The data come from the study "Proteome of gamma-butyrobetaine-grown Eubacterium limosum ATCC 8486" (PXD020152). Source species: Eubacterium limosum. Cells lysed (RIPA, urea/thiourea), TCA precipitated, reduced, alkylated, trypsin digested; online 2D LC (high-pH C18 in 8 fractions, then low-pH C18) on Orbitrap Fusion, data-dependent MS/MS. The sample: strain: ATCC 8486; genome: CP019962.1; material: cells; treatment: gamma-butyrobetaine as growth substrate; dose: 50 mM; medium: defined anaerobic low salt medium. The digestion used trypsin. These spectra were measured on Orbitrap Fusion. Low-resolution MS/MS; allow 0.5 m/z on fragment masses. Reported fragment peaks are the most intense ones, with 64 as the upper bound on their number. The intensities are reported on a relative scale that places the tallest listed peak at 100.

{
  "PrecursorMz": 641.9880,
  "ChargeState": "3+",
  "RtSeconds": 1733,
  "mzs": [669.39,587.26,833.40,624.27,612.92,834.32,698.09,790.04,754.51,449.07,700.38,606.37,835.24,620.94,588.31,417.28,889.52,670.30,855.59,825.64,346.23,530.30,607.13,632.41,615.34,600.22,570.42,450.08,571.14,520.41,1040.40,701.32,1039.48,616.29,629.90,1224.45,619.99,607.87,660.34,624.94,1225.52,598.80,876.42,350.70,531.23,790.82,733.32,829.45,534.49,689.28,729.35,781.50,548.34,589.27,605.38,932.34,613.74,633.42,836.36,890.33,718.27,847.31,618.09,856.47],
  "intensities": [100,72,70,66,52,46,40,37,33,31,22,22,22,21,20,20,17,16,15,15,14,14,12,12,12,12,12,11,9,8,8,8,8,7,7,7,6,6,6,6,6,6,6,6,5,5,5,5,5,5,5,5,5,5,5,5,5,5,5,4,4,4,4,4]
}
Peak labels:
m/z 346.23: y3
m/z 417.28: y4
m/z 530.30: y5
m/z 587.26: y6
m/z 700.38: y7
m/z 350.70: y7²⁺
m/z 829.45: y8
m/z 855.59: y15²⁺
m/z 689.28: b6
m/z 932.34: b8
m/z 548.34: b9²⁺
m/z 1224.45: b10
m/z 612.92: b10²⁺
m/z 669.39: b11²⁺
m/z 698.09: b12²⁺
m/z 754.51: b13²⁺
m/z 790.04: b14²⁺
m/z 825.64: b15²⁺
m/z 889.52: b16²⁺
m/z 531.23: y5 M+1
m/z 588.31: y6 M+1
m/z 701.32: y7 M+1
m/z 1225.52: b10 M+1
First choice: DVTQNMDKYELGIAAQK (prob. 99%)
PTMs: none
Mass error: +0.7 ppm
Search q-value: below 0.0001
Neutral mass: 1922.942 Da